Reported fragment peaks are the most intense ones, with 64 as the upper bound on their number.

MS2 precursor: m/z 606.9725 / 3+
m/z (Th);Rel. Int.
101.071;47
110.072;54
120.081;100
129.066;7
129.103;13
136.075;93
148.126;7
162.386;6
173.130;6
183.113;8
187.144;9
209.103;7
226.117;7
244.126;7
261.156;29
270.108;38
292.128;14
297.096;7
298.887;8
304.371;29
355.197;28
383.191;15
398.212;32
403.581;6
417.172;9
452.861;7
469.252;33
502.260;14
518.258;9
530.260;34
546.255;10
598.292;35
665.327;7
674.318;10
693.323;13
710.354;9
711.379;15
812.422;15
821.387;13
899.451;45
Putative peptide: none found
Observed mass: 1817.896 Da

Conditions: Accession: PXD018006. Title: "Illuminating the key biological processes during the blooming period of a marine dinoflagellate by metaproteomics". Origin (species): Prorocentrum donghaiense. Metaproteomic comparison of field-collected cells of the bloom-forming marine dinoflagellate Prorocentrum donghaiense at non-bloom, mid-bloom and late-bloom stages, asking how high biomass growth is sustained under low CO2 and inorganic nutrients. The deposited runs appear to be high-pH fractions of peptide samples. Digestion enzyme: trypsin. Data were collected with HCD fragmentation on Q Exactive HF.